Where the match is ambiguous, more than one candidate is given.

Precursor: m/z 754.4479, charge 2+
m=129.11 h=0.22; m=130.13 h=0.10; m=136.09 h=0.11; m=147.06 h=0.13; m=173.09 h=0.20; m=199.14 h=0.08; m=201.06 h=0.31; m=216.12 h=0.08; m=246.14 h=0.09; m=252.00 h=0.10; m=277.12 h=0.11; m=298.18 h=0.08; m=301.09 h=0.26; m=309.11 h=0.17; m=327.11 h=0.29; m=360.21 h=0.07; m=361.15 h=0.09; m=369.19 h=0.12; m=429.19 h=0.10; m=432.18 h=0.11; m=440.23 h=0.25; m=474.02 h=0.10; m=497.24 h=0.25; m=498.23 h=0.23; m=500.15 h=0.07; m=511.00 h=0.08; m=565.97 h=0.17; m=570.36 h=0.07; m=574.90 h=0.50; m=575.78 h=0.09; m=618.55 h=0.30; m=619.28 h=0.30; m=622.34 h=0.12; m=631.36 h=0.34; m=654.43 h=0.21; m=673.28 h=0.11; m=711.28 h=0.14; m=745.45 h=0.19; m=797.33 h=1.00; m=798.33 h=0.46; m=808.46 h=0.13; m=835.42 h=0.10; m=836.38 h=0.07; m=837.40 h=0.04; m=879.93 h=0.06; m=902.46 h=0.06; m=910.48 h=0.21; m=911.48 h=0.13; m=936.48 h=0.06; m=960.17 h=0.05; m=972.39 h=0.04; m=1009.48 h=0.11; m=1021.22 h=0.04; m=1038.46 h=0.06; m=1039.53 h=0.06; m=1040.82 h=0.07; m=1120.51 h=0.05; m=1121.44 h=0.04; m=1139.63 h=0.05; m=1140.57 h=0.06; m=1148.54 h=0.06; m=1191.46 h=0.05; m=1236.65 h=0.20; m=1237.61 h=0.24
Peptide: SLAPTQIPLSAKPGK, 0.99
Modifications: none
Error: +2.8 ppm
Backbone bonds with an ion: 11 of 14
Precursor neutral mass: 1506.881 Da
Peak labels: 129.11 [y1-H2O+], 147.06 [y1+], 173.09 [a2+], 201.06 [b2+], 301.09 [y3+], 369.19 [b4+], 429.19 [y4+], 500.15 [y5+], 619.28 [y12++], 654.43 [y13++], 711.28 [b7+], 745.45 [precursor-H2O++], 797.33 [y8+], 798.33 [y8+ 13C], 808.46 [b8+], 910.48 [y9+], 911.48 [y9+ 13C], 1038.46 [y10+], 1139.63 [y11+], 1236.65 [y12+]

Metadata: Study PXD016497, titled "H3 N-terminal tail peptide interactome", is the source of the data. Taxonomy: Xenopus laevis. The sample: material: egg extract; extract: biotinylated H3.3 N-terminal tail peptide pull-down, streptavidin beads. Enzyme used for proteolysis: trypsin. These are HCD spectra acquired on Orbitrap Fusion. Fragment tolerance: 0.5 m/z.